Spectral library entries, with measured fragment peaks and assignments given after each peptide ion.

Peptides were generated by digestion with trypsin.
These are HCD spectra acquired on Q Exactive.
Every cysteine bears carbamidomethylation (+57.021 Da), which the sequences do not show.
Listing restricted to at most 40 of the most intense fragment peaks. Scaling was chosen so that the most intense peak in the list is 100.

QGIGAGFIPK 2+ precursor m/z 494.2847
70.0659 <12> [P immonium]
72.0815 <17>
84.0450 <6> [Q-17 immonium]
84.0813 <7> [K-17 immonium]
86.0970 <100> [L/I immonium]
96.7782 <6>
101.0713 <8> [a1]
115.0868 <17>
120.0809 <9> [F immonium]
129.1021 <12> [y1-18]
136.0750 <5>
143.0814 <15>
147.1125 <9> [y1]
157.1332 <5>
173.1280 <12>
175.1186 <6>
186.0871 <8> [b2]
201.1223 <6>
215.1389 <8>
226.1540 <9> [y2-18]
243.1333 <7>
244.1651 <55> [y2]
254.1492 <8>
282.1445 <9> [b3-17]
299.1715 <5> [b3]
339.1650 <9> [b4-17]
388.2542 <4>
467.2236 <8> [b6-17]
485.2797 <13> [precursor-18^2+]
505.2531 <4>
561.3405 <7> [y5]
602.3876 <13>
604.3206 <4>
613.3091 <8> [b7-18]
614.3032 <5>
616.3731 <4>
689.3976 <15> [y7]
726.3960 <8> [b8-18]
731.4269 <21>
844.5108 <12>
Match confidence: 0.99

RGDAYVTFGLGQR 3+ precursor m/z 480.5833
102.0555 <9>
110.0715 <20>
120.0808 <50> [F immonium]
129.1022 <12>
136.0755 <49> [Y immonium]
173.1282 <100>
175.1186 <22> [y1]
199.1803 <29>
201.1230 <28>
247.1071 <21>
275.1022 <12>
294.6659 <12>
360.1965 <14> [y3]
400.1894 <8> [b4]
409.2188 <9>
428.2621 <25>
451.2701 <9>
473.2826 <9> [y4]
506.7643 <13>
530.3037 <37> [y5]
545.3033 <12>
563.2557 <28> [b5]
575.3270 <10>
588.3242 <25>
599.3522 <13>
606.8018 <15>
629.3024 <37>
662.3210 <17> [b6]
671.8411 <9>
677.3749 <19> [y6]
687.3918 <8>
692.3711 <16>
735.3677 <9>
745.3583 <10> [b7-18]
758.3439 <50>
761.3948 <8> [y7-17]
763.3642 <8> [b7]
778.4202 <13> [y7]
795.4100 <11>
875.4609 <13>
Match confidence: 0.99

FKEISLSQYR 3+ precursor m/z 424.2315
96.7724 <5>
101.0711 <4> [Q immonium]
105.0663 <7>
120.0809 <31> [F immonium]
129.1022 <23>
136.0756 <7> [Y immonium]
158.0922 <5> [y1-17]
173.1280 <10> [int. IS-28]
175.1189 <14> [y1]
197.1275 <4>
201.1239 <7> [int. IS]
215.1384 <5>
216.0975 <7> [int. SQ]
235.1073 <27>
245.6542 <5>
268.6257 <5> [y4-17^2+]
276.1701 <5> [b2]
277.1391 <5> [y4^2+]
280.1647 <4>
321.1554 <7> [y2-17]
338.1816 <29> [y2]
345.7119 <5>
405.2115 <5> [b3]
449.2137 <13> [y3-17]
457.2092 <8>
466.2404 <34> [y3]
474.2344 <8>
485.2720 <8>
486.2585 <8>
492.2457 <7> [int. LSQY]
535.2612 <6> [y4-18]
536.2455 <10> [y4-17]
553.2717 <100> [y4]
570.2912 <6>
584.3391 <17>
587.3152 <10> [b5-18]
605.3298 <18> [b5]
666.3555 <13> [y5]
735.3721 <5> [y6-18]
753.3864 <4> [y6]
Match confidence: 0.98